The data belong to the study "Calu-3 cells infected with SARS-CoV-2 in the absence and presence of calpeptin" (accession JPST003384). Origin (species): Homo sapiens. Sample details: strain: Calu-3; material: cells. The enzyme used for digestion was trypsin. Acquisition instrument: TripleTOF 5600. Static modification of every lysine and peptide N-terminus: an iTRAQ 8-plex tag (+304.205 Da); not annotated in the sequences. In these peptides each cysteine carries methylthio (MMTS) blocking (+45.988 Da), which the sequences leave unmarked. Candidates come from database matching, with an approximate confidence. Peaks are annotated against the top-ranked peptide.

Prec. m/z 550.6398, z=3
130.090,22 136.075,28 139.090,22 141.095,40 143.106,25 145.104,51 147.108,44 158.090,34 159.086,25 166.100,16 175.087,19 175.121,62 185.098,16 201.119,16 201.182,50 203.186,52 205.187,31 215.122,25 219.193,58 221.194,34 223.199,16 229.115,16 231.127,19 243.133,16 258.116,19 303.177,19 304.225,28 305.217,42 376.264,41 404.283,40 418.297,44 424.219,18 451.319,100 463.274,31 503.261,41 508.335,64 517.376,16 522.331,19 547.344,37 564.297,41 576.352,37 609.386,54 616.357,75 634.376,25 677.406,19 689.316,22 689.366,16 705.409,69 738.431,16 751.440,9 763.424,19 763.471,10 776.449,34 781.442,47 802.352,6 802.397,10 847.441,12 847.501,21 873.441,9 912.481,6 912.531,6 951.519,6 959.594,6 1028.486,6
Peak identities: y1 +K (451.319); y2 +G (508.335); y3 +T (609.386); y4 +E (738.431); b1 +L (418.297); b2 +E (547.344); b3 +S (634.376); b4 +F (781.442); b5 +M (912.481); b3-H2O (616.357); b4-H2O (763.424)
Ranking:
1) LESFMETGK [very high]
Mods: only the fixed ones; Elemental formula: C59[13C]14H120N16[15N]2O22S; Calculated monoisotopic mass: 1648.8956 Da; Matched intensity: 26%; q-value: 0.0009; Protein: Interferon-inducible double-stranded RNA-dependent protein kinase activator A (PRKRA, O75569); Taxon: Homo sapiens; Measured neutral mass: 1648.898 Da; Order taken from the database: none